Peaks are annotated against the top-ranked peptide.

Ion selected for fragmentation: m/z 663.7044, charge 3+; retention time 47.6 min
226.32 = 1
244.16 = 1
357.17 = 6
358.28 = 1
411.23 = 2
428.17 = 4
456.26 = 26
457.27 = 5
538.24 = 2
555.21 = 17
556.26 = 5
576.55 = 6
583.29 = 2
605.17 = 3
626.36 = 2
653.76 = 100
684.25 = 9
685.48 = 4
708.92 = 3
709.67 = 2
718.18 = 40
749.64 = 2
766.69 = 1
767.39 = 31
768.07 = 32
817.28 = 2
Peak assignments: y8++ = 576.55, y9++ = 605.17, y10++ = 653.76, y11++ = 718.18, y12++ = 767.39, y15+++ = 626.36, b3+ = 357.17, b4+ = 456.26, b5+ = 555.21, b6+ = 684.25, y11-H2O++ = 708.92, a4+ = 428.17, b4+ M+1 = 457.27, b5+ M+1 = 556.26
Best candidate: [+42.0106]-AENVVEPGPPSAK[+42.0106]RPK[+229.1629]
P(correct): 0.90
Runners-up: n/a
Modifications: acetylation on the N-terminus, acetylation on K13 and a TMT 6/10/11-plex tag on K16
Formula: C85[13C]4H146N23[15N]O27
Calculated mass: 1988.0894 Da
Precursor mass error: +1.0 ppm
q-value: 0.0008
Source protein: Histone acetyltransferase p300 (EP300, Q09472)
Protein positions: 2-17
Neutral mass: 1988.091 Da
Residues the ladder does not order: E2-N3, P9-K16

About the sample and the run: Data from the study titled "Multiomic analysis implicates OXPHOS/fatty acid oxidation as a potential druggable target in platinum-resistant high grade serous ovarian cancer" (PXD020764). The sample is from Homo sapiens. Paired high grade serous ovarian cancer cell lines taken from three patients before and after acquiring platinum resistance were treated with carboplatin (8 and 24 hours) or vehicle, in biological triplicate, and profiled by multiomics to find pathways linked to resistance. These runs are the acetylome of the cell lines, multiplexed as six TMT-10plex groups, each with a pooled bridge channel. Cell lysates digested, acetyl-lysine peptides enriched with an antibody, TMT-10plex labelled with a pooled bridge channel, analysed by LC-MS/MS on an Orbitrap Fusion. The sample: material: cells; health: high grade serous ovarian cancer; extract: acetyl-lysine peptide enrichment (acetylome); multiplexed conditions: cell line pairs (platinum-sensitive and resistant), carboplatin 8 h, 24 h or vehicle, plus bridge channel. The proteins were cleaved with trypsin. Instrument and fragmentation method: Orbitrap Fusion, CID. Low-resolution MS/MS; allow 0.5 m/z on fragment masses.